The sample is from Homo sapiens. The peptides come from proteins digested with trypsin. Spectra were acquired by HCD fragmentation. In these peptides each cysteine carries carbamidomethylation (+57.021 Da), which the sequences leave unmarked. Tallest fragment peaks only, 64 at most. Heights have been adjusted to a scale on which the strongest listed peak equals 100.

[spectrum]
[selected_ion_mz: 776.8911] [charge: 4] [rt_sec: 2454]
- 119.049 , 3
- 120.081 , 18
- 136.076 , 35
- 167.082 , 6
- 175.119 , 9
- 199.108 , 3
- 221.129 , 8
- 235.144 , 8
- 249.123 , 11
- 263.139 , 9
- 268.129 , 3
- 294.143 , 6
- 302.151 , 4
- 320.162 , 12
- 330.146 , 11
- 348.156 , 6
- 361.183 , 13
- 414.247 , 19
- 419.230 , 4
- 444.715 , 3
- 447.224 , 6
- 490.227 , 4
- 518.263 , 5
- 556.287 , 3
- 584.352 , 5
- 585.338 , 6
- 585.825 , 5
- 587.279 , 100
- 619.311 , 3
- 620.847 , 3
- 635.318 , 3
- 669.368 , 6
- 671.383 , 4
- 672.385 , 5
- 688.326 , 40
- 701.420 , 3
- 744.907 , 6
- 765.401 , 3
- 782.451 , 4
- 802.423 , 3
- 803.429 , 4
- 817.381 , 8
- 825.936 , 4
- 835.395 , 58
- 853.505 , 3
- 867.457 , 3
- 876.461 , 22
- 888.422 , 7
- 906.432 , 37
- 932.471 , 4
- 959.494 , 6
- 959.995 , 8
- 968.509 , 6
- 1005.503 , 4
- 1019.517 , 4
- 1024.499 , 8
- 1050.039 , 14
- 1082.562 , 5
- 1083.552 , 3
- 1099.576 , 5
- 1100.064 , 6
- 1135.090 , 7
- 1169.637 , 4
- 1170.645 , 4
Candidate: NGRVEIIANDQGNRITPSYVAFTPEGER as its M+1 isotope
Estimated confidence: probable, 90%
Mods: none
Molecular formula: C133H211N41O45
Calculated monoisotopic mass: 3102.5483 Da
Matched intensity: 81%
Source protein: Endoplasmic reticulum chaperone BiP (HSPA5, P11021)
Protein positions: 47-74
Taxon: Homo sapiens
Annotation: [(120.081, "imm. F"), (136.076, "imm. Y"), (175.119, "y1"), (199.108, "internal TP"), (221.129, "internal FT-CO"), (235.144, "internal YV-CO"), (249.123, "internal FT"), (263.139, "internal YV"), (294.143, "y5²⁺"), (302.151, "internal AFT-H2O"), (320.162, "internal AFT"), (330.146, "internal PSY-H2O"), (348.156, "internal PSY"), (361.183, "y3"), (419.230, "internal VAFT"), (444.715, "y8-H2O²⁺"), (447.224, "internal PSYV"), (490.227, "y4"), (518.263, "internal PSYVA"), (556.287, "b5"), (587.279, "y5"), (669.368, "b6"), (688.326, "y6"), (782.451, "b7"), (817.381, "y7-H2O"), (825.936, "b15²⁺"), (835.395, "y7"), (867.457, "b16-H2O²⁺"), (876.461, "b16²⁺"), (888.422, "y8-H2O"), (906.432, "y8"), (959.494, "b18-H2O²⁺"), (959.995, "b18-NH3²⁺"), (968.509, "b18²⁺"), (1005.503, "y9"), (1050.039, "b19²⁺"), (1082.562, "b10"), (1099.576, "b20²⁺"), (1135.090, "b21²⁺")]